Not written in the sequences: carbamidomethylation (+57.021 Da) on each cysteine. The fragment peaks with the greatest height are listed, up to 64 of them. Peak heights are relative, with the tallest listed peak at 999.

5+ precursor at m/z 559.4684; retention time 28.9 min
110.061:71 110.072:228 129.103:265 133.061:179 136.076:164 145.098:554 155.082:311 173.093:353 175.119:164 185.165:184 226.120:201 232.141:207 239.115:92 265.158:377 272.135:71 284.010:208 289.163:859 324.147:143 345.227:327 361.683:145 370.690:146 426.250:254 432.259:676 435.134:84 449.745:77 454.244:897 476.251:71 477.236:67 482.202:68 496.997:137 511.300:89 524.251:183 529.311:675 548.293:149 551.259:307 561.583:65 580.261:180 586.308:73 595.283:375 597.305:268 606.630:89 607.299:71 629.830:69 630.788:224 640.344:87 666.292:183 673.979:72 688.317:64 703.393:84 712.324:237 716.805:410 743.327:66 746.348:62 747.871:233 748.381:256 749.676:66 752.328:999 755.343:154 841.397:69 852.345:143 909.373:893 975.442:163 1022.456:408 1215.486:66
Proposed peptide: TIDDGIFEVKATAGDTHLGGEDFDNR
How sure: 0.90
Alternative assignments: none close
Modified residues: none | Elemental formula: C119H181N33O45 | Calculated mass: 2792.2889 Da | Precursor mass error: +6.0 ppm | Share of listed intensity explained: 34% | Bonds covered: 11 of 25 | Residues whose order the peaks leave open: T1-T12, G14-D15, G20-E21, F23-D24
Fragment annotation:
immonium H 110.072
y1 175.119
y2-NH3 272.135
y2 289.163
y4 551.259
y10++ 580.261
b11-H2O++ 586.308
y11++ 630.788
y5 666.292
y13++ 716.805
y14-H2O++ 743.327
y14++ 752.328
y7 852.345
y8 909.373
y9 1022.456

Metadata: Origin (species): Homo sapiens. Fragmentation used: HCD.